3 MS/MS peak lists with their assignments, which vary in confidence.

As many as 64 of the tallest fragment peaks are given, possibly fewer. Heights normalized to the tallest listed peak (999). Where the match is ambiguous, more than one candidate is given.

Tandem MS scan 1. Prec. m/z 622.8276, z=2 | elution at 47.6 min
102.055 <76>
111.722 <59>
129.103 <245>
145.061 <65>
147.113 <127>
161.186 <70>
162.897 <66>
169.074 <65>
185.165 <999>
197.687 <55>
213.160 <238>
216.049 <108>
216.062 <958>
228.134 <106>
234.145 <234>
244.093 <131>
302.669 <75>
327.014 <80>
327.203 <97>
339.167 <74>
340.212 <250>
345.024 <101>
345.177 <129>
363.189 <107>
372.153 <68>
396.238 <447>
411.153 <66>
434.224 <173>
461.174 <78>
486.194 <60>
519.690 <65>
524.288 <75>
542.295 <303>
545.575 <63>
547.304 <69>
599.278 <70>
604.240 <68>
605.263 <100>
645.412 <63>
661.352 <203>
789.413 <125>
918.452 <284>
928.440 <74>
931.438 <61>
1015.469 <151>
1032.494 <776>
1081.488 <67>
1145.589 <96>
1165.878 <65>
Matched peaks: y1 +K 147.113; y2 +S 234.145; y3 +E 363.189; y4 +A 434.224; y5 +L 547.304; y6 +N 661.352; y7 +Q 789.413; y8 +E 918.452; y9 +N 1032.494; y10 +I 1145.589; b2 +VI 213.160; b3 +N 327.203; y1-H2O 129.103; y3-H2O 345.177; y9-NH3 1015.469; a2 185.165; internal IN 228.134; internal NE 244.093; internal NEQ 372.153; internal NEQN 486.194; immonium E 102.055
Candidate: VINEQNLAESK (confidence 0.50); VINEQNIAESK (confidence 0.50)
I/L variants: identical fragment masses.

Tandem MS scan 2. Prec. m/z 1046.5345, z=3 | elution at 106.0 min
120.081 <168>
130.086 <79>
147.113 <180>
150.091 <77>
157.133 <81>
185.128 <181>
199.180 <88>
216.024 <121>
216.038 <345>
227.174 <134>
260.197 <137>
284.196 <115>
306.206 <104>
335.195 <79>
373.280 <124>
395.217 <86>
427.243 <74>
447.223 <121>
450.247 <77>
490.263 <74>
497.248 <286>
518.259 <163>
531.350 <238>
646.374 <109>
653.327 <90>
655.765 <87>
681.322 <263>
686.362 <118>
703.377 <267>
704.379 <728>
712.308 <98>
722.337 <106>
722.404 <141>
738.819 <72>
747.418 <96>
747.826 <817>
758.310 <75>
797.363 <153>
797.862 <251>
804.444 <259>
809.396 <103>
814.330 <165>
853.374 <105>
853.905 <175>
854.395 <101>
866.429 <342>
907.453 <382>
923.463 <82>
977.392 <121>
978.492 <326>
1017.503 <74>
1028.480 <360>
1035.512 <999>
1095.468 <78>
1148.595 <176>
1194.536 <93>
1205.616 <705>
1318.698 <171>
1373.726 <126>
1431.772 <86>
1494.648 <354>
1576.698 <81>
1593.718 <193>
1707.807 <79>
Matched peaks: y15 1373.726; b2 +LA 185.128; a2 157.133; immonium F 120.081
Candidate: LADNCTGLQGFLVFN[+0.9840]AVGGGTGSGLGSLLLER (confidence 0.25); LADN[+0.9840]CTGLQGFLVFNAVGGGTGSGLGSLLLER (confidence 0.20); PPSNGSVLNGHLRLPLGYQMDASYFYLK (confidence 0.10); LADNCTGLQ[+0.9840]GFLVFNAVGGGTGSGLGSLLLER (confidence 0.05)

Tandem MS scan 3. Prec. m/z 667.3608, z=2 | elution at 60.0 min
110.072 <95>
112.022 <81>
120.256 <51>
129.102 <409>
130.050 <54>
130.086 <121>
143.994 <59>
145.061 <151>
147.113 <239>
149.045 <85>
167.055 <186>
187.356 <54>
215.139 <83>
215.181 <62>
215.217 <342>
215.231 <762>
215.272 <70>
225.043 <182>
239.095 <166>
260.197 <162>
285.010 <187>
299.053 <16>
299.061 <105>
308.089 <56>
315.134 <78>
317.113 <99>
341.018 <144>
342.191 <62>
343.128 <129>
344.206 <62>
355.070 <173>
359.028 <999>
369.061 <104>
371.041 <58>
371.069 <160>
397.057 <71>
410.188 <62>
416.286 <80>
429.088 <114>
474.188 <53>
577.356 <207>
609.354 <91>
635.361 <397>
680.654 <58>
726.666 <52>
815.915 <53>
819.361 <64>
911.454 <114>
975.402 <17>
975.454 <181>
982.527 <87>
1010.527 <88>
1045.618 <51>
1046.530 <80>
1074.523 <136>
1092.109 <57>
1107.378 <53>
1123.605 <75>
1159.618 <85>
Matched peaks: y1 +K 147.113; y2 +I 260.197; y4 +GV 416.286; b7 819.361; b7(2+) 410.188; b9 +VG 975.454; b10 +V 1074.523; y1-H2O 129.102; y1-NH3 130.086; b9-CH4SO 911.454; b10-CH4SO 1010.527; b11-CH4SO 1123.605; a10 1046.530; parent-CH4SO(2+) 635.361
Candidate: DM(ox)RQ(deam)TVAVGVIK (confidence 0.65)

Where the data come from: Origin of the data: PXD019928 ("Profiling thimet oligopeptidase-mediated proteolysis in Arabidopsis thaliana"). The material is from Arabidopsis thaliana. Recorded for this sample: strain: Col-0; material: leaf (rosette); genotype: wild type; time: 6 weeks; extract: TCA/acetone extract, SCX peptide enrichment. The proteins had been digested by trypsin. Spectrometer: Q Exactive HF-X.